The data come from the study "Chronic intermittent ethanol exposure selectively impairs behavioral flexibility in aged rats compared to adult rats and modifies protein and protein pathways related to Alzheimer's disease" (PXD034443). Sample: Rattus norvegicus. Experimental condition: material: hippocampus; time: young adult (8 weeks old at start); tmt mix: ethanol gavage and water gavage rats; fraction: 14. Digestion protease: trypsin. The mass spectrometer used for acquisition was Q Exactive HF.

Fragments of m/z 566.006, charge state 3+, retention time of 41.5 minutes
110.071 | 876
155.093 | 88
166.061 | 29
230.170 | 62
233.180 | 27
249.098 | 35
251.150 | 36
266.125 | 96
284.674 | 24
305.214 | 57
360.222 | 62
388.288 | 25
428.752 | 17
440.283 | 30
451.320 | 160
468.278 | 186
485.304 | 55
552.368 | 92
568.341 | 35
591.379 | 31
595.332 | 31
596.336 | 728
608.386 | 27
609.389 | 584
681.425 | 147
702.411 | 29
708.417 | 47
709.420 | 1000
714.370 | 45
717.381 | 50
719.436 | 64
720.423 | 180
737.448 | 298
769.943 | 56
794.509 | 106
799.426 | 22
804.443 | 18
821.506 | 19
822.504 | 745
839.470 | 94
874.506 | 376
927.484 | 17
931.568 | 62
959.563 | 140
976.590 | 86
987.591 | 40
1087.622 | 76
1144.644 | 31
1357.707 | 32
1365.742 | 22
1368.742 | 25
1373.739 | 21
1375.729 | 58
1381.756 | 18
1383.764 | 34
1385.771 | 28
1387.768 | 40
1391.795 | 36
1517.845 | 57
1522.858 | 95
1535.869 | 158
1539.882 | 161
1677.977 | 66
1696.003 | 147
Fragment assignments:
451.320,y1 +K[TMTpro]
552.368,y2 +T
609.389,y3 +G
737.448,y4 +Q
874.506,y5 +H
987.591,y6 +I
468.278,b1 +[TMTpro]-Y
596.336,b2 +Q
709.420,b3 +L
822.504,b4 +I
959.563,b5 +H
1087.622,b6 +Q
1144.644,b7 +G
591.379,y3-H2O
719.436,y4-H2O
720.423,y4-NH3
360.222,y4-H2O++
428.752,y5-H2O++
440.283,a1
568.341,a2
681.425,a3
794.509,a4
931.568,a5
1696.003,parent
251.150,IH internal
266.125,HQ internal
110.071,immonium H
305.214,intact tag
Best candidate: [TMTpro]-YQLIHQGTK[TMTpro] (high, 99%)
Elemental formula: C65[13C]14H128N16[15N]4O20
Bond coverage: 8 of 8
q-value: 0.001
Protein: Glucose-6-phosphate isomerase (Gpi, Q6P6V0)
Species: Rattus norvegicus
Specificity: one end was not made by the enzyme
Residues whose order the peaks leave open: none